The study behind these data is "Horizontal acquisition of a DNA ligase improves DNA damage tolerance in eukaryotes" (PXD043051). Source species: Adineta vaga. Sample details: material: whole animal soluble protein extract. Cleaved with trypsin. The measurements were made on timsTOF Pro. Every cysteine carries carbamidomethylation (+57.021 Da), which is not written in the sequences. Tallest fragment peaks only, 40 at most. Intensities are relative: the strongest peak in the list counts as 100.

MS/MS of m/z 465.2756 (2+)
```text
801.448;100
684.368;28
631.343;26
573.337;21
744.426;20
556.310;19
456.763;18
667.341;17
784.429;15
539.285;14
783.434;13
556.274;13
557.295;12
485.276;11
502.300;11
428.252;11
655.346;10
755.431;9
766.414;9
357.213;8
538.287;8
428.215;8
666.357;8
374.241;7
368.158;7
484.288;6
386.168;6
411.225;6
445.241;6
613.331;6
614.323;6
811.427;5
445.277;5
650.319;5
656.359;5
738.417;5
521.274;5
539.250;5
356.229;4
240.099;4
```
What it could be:
1. KGLEQQVK [99%]
PTMs: none
Chemical formula: C40H72N12O13
Calculated mass: 928.5342 Da
Error: +2.7 ppm
Explained intensity: 76%
Backbone bonds with an ion: 7 of 7
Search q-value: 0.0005
Neutral mass: 928.537 Da
Residues the ladder does not order: none
Fragment ions: 356.229 -> y3-H2O, 357.213 -> y3-NH3, 368.158 -> internal EQQ-H2O, 374.241 -> y3, 386.168 -> internal EQQ, 411.225 -> b4-NH3, 428.215 -> internal GLEQ, 428.252 -> b4, 456.763 -> precursor-NH3 2+, 484.288 -> y4-H2O, 485.276 -> y4-NH3, 502.300 -> y4, 539.285 -> b5-NH3, 556.310 -> b5, 613.331 -> y5-H2O, 631.343 -> y5, 666.357 -> b6-H2O, 667.341 -> b6-NH3, 684.368 -> b6, 744.426 -> y6, 766.414 -> b7-NH3, 783.434 -> b7, 784.429 -> y7-NH3, 801.448 -> y7